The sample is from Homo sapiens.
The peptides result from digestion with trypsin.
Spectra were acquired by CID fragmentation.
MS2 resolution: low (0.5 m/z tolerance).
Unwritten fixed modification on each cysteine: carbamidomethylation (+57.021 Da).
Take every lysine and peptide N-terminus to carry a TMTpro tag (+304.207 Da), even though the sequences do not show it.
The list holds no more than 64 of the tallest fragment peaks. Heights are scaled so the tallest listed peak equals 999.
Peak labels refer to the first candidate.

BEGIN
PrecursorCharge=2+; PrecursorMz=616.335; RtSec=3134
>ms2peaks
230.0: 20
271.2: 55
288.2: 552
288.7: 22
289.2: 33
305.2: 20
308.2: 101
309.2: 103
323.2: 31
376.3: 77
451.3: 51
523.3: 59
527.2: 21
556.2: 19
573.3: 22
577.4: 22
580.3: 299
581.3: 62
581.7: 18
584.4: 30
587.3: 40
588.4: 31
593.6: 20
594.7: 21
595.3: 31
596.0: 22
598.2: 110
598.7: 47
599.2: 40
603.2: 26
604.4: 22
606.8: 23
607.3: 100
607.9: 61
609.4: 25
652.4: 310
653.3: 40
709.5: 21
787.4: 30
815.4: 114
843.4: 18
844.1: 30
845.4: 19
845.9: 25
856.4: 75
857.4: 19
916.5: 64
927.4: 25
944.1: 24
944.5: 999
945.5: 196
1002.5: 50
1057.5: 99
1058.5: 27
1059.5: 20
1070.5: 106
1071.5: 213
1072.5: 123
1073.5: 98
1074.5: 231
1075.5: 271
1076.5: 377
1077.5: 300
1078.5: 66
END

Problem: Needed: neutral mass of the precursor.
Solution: 1230.655 Da, i.e. (m/z − 1.00728) × 2.

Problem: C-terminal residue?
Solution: R, that is, arginine.

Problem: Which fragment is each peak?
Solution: y2-NH3 at 271.2 | y2 at 288.2 | b1 at 376.3 | b2 at 523.3 | y4 at 580.3 | y4 iso1 at 581.3 | prec-H2O(2+) at 607.3 | b3 at 652.4 | b3 iso1 at 653.3 | y5 at 709.5 | b4 at 815.4 | y6 at 856.4 | y6 iso1 at 857.4 | a5 at 916.5 | b5 at 944.5 | b5 iso1 at 945.5 | b6 at 1057.5 | b6 iso1 at 1058.5

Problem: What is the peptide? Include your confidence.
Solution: AFEYEIR
Confidence: very strong, 99%

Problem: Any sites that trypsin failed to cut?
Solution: Missed sites: 0.

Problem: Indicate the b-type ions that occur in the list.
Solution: b1, b2, b3, b4, b5 and b6.

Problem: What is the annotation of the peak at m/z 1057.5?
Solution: m/z 1057.5 is identified as b6, representing the first 6 residues (AFEYEI), charge 1+.

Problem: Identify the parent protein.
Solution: Mitotic checkpoint serine/threonine-protein kinase BUB1 beta (BUB1B, O60566), residues 61 to 67.